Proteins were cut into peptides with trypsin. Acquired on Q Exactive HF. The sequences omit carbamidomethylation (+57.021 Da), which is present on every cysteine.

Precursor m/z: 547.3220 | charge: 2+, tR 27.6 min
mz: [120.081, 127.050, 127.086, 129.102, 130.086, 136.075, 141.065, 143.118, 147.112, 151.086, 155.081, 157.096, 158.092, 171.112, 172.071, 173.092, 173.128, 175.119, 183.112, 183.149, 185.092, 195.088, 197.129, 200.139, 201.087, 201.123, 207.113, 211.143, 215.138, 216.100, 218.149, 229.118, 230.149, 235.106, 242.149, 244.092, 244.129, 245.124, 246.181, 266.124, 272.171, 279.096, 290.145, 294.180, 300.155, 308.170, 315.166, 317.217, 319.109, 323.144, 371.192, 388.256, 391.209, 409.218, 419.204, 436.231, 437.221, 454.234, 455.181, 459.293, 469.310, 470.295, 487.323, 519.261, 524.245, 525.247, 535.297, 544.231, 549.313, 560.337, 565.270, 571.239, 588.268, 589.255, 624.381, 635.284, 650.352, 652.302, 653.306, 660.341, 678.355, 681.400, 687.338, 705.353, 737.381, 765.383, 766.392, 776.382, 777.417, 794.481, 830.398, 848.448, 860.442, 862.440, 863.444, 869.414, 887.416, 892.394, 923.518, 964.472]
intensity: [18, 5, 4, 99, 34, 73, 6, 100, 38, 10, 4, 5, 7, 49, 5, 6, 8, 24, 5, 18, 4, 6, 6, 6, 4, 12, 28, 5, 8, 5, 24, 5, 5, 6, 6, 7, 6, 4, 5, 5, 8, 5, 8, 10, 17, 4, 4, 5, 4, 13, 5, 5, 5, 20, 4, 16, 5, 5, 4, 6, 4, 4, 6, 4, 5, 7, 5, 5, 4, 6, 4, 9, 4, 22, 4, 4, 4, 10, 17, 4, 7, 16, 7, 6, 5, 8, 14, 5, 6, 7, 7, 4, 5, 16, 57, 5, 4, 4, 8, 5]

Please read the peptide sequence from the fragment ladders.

For the precursor at m/z 547.3220 in charge state 2+, the neutral mass is 1092.629 Da.

y series, read from the C-terminus, starting from water plus a proton (19.018):
y1 147.112: +128.094 = K
y2 246.181: +99.069 = V
y4 487.323: +241.142 = perhaps L/I + Q (order unknown)
y5 624.381: +137.058 = H
y6 681.400: +57.019 = G
y7 794.481: +113.081 = L/I
Going from the last y ion to the whole peptide (MH+): 299.16 = perhaps L/I + W (order unknown)

From a start of one proton (1.007), the b ions read from the N-terminal end:
b2 171.112: +170.105 = perhaps A + V, or G + L/I (order unknown)
b3 300.155: +129.043 = E

The steps fix [170.105 Da]ELGH[241.142 Da]VK, where a mass stands for residues that they leave open. L is written for L/I.

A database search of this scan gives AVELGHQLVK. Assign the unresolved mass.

170.105 = AV (calculated 170.106)
241.142 = QL (calculated 241.143)
The peptide's calculated mass is 1092.629 Da.

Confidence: 0.99
Ion assignments: y1-H2O 129.102; y1-NH3 130.086; a2 143.118; y1 147.112; b2 171.112; y2 246.181; b3 300.155; int(LGH) 308.170; int(GHQ) 323.144; int(LGHQ) 436.231; y4-H2O 469.310; y4-NH3 470.295; y4 487.323; y5 624.381; y6 681.400; y7 794.481